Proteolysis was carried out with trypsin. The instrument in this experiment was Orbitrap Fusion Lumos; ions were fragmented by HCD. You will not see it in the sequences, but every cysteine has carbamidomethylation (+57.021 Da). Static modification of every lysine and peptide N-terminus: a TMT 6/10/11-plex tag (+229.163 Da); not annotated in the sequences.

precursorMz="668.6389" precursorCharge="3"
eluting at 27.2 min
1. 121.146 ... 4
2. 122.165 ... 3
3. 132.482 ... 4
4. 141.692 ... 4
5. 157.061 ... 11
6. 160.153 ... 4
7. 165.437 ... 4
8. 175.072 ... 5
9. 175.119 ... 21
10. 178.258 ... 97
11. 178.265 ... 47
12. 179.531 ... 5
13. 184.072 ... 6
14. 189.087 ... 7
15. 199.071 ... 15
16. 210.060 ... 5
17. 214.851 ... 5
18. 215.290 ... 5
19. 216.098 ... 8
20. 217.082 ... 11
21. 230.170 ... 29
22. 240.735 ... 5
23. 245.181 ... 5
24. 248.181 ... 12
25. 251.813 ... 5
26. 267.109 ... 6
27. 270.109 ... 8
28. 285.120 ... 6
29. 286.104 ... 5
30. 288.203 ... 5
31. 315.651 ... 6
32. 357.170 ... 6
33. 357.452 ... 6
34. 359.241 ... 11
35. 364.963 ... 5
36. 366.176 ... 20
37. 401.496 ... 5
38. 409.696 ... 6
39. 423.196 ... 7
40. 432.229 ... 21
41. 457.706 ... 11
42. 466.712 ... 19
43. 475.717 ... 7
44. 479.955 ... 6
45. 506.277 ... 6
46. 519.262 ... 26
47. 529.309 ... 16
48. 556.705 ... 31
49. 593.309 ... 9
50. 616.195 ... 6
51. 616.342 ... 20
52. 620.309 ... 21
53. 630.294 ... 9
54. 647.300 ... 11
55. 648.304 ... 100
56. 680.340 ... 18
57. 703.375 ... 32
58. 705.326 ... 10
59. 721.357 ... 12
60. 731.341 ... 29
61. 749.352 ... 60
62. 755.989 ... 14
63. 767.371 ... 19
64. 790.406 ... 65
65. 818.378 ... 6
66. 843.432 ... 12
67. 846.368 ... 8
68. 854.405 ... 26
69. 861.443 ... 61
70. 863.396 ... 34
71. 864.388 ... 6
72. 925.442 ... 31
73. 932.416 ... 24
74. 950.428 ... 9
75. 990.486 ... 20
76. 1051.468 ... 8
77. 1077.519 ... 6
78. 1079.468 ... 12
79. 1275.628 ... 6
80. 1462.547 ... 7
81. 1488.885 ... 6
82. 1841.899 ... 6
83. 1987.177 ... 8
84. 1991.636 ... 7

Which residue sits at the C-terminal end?
The residue is arginine (R).

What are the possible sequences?
* SDSETNSEASSSSM(+15.99)ALR (almost certain)

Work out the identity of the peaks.
175.119 [y_1] | 230.170 [intact tag] | 288.203 [y_2] | 359.241 [y_3] | 432.229 [b_2] | 506.277 [y_4] | 519.262 [b_3] | 529.309 [y_5-CH4SO] | 593.309 [y_5] | 616.342 [y_6-CH4SO] | 620.309 [a_4] | 630.294 [b_4-H2O] | 648.304 [b_4] | 680.340 [y_6] | 703.375 [y_7-CH4SO] | 721.357 [a_5] | 731.341 [b_5-H2O] | 749.352 [b_5] | 767.371 [y_7] | 790.406 [y_8-CH4SO] | 846.368 [b_6-NH3] | 854.405 [y_8] | 861.443 [y_9-CH4SO] | 863.396 [b_6] | 925.442 [y_9] | 932.416 [b_7-H2O] | 950.428 [b_7] | 990.486 [y_10-CH4SO] | 1077.519 [y_11-CH4SO] | 1079.468 [b_8]